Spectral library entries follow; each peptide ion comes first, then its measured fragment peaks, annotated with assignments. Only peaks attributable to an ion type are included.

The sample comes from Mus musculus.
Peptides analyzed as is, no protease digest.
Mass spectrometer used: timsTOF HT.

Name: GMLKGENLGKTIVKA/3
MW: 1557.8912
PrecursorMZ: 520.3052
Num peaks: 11
457.618 58 y13^3
514.631 24 precursor-NH3^3
556.299 72 b11-H2O^2
565.304 100 b11^2
565.340 45 y11^2
612.843 64 b12-H2O^2
621.852 26 b12^2
629.379 47 y12^2
659.438 23 y6
716.473 66 y7
730.349 49 b7
Conf.: 0.99

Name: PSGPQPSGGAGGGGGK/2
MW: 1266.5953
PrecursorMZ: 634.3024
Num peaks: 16
224.104 5 b3-H2O
242.113 6 b3
370.170 5 internal SGPQ
432.222 6 y6
467.226 24 b5
503.266 5 y7
513.749 14 y13^2
542.261 22 y14^2
585.783 12 y15^2
617.301 5 y9
625.298 17 precursor-H2O^2
625.801 28 precursor-NH3^2
704.336 7 y10
801.386 100 y11
1026.493 7 y13
1083.510 5 y14
Conf.: 0.99